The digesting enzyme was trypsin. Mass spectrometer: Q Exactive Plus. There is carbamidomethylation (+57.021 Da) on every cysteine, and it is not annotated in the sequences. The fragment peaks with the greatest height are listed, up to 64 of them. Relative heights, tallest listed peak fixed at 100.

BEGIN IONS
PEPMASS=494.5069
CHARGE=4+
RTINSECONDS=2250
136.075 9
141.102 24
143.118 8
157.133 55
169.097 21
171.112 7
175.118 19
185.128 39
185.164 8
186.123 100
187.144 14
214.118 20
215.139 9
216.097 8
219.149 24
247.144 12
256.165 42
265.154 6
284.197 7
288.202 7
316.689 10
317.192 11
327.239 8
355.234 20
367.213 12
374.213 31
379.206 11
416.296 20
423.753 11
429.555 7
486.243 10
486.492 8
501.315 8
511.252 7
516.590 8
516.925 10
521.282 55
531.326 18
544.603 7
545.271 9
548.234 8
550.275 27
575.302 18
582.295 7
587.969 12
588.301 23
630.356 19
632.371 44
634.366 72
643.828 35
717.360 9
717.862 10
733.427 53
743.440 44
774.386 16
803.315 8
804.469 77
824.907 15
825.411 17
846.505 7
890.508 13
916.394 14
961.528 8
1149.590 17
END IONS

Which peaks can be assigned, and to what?
y1 +R at 175.118 | y2 +L at 288.202 | y3 +K at 416.296 | y4 +D at 531.326 | y5 +T at 632.371 | y5++ at 316.689 | y6++ +T at 367.213 | y7 +L at 846.505 | y7++ at 423.753 | y8 +D at 961.528 | y10 +GM at 1149.590 | y10++ at 575.302 | y11++ +H at 643.828 | y11+++ at 429.555 | y12++ +F at 717.360 | y13++ +N at 774.386 | y13+++ at 516.590 | y14++ +T at 824.907 | y14+++ at 550.275 | y15+++ +L at 587.969 | b2 +NV at 214.118 | a2 at 186.123 | y13+++ iso1 at 516.925 | y15+++ iso1 at 588.301 | y12++ iso1 at 717.862 | y14++ iso1 at 825.411

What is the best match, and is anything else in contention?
{"NVLTNFHGMDLTTDKLR": "99%"}
Probably mixed in: AIAVLFGAAR, charge 2, m/z 494.80; its peaks: b2 at 185.128 | b3 at 256.165 | y3 at 317.192 | b4 at 355.234 | y4 at 374.213 | y5 at 521.282 | y6 at 634.366 | b8 at 743.440 | y8 at 804.469